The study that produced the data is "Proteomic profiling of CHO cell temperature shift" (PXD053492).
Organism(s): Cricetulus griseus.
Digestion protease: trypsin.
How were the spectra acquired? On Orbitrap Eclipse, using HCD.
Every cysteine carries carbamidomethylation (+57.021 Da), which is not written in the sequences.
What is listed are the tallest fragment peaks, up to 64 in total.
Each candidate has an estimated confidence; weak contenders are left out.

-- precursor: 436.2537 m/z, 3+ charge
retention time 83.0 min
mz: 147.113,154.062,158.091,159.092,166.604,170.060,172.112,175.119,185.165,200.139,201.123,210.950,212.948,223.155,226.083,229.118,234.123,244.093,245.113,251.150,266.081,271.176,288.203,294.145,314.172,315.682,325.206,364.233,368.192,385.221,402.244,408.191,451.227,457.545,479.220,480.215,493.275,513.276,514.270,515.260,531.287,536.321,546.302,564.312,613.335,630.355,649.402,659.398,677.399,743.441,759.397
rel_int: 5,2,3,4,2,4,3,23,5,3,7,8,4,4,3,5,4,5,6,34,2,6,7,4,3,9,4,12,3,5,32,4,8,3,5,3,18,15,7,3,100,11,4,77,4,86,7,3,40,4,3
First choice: LHLEAIVENLR (prob. 99%)
Error: -0.9 ppm; Bonds covered: 9 of 10; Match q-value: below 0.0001; Measured neutral mass: 1305.739 Da; Residues whose order the peaks leave open: L1-H2
Fragment assignments: {"175.119": "y1", "288.203": "y2", "402.244": "y3", "531.287": "y4", "630.355": "y5", "315.682": "y5++", "743.441": "y6", "251.150": "b2", "364.233": "b3", "493.275": "b4", "564.312": "b5", "677.399": "b6", "158.091": "y1-NH3", "271.176": "y2-NH3", "385.221": "y3-NH3", "513.276": "y4-H2O", "613.335": "y5-NH3", "546.302": "b5-H2O", "223.155": "a2", "536.321": "a5", "649.402": "a6", "201.123": "internal VE-CO", "226.083": "internal EN-H2O", "229.118": "internal VE", "244.093": "internal EN", "314.172": "internal LEA", "451.227": "internal HLEA"}